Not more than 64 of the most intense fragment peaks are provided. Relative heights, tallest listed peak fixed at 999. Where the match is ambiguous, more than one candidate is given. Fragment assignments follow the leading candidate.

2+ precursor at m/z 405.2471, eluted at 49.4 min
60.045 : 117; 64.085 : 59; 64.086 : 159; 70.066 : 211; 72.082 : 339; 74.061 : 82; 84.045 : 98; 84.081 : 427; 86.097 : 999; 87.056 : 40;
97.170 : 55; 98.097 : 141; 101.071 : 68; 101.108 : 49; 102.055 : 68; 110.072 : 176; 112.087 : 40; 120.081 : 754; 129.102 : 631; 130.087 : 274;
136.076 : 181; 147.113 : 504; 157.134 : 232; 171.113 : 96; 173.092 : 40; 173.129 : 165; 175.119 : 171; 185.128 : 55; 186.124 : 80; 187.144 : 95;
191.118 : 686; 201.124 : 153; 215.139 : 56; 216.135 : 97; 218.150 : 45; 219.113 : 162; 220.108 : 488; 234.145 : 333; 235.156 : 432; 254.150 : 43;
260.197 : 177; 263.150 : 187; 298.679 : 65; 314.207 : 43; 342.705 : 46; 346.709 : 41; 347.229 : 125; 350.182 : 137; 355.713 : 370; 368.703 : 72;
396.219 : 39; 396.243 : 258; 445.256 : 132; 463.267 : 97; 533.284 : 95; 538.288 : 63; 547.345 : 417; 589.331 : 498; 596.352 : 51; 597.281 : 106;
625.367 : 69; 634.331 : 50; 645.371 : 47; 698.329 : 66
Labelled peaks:
147.113,y1
234.145,y2
347.229,y3
547.345,y5
342.705,y6(2+)
263.150,b2
350.182,b3
463.267,b4
129.102,y1-H2O
130.087,y1-NH3
216.135,y2-H2O
445.256,b4-H2O
645.371,b6-H2O
98.097,a1
235.156,a2
396.243,precursor-H2O(2+)
314.207,int SII
60.045,immonium S
72.082,immonium V
84.081,immonium K-NH3
86.097,immonium L/I
101.108,immonium K
110.072,immonium H
ID: (+26)-VHSIISK
Match confidence: more likely than not
Alternative assignments: none in contention
Precursor neutral mass: 808.480 Da

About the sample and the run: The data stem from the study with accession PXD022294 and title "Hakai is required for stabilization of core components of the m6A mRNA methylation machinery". The origin of the sample is Drosophila melanogaster. Sample details: strain: S2R+; material: cells; genotype: control knockdown (lacZ dsRNA). Proteolytic enzyme: trypsin. Fragmentation by HCD; spectra measured on Q Exactive Plus.